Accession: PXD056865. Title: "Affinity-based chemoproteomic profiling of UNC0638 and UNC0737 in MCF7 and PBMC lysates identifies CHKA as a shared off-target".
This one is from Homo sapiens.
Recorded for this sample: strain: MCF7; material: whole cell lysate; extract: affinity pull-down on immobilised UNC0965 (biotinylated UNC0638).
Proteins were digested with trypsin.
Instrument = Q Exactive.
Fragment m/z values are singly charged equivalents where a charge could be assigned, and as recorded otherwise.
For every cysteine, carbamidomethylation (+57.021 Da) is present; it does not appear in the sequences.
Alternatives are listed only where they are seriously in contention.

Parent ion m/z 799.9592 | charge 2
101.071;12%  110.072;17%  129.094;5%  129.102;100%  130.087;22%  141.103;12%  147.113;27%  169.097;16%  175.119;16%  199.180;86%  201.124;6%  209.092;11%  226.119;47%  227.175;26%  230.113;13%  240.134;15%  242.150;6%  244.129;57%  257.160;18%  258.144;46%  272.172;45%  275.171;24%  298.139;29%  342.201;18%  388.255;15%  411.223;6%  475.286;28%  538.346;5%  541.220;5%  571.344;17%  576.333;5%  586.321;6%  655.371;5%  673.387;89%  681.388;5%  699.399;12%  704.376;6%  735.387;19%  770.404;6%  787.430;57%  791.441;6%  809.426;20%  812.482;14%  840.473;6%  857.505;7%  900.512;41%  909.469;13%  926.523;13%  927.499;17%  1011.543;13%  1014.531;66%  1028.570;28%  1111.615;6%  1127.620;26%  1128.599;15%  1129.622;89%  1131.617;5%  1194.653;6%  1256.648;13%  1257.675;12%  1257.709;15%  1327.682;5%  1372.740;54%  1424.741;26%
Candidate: IIDKTQLNPTSLQK - almost certain, 99%
Mods: none
Chemical formula: C70H123N19O23
Calculated mass: 1597.9039 Da
Precursor error: -0.0 ppm
Explained intensity: 66%
Backbone bonds with an ion: 12 of 13
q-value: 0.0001
Precursor neutral mass: 1597.904 Da
Order not shown by the fragments: none
Assignments:
mz,ion
101.071,Q immonium
129.102,y1-H2O
130.087,y1-NH3
147.113,y1
199.180,a2
201.124,int. SL
227.175,b2
230.113,int. TQ
242.150,int. QL
244.129,int. DK
257.160,y2-H2O
258.144,y2-NH3
275.171,y2
342.201,b3
388.255,y3
475.286,y4
571.344,b5
576.333,y5
655.371,y6-H2O
673.387,y6
681.388,b6-H2O
699.399,b6
770.404,y7-NH3
787.430,y7
791.441,prec-NH3(2+)
812.482,b7
900.512,y8
926.523,b8
1011.543,y9-NH3
1028.570,y9
1111.615,y10-H2O
1129.622,y10
1257.709,y11
1372.740,y12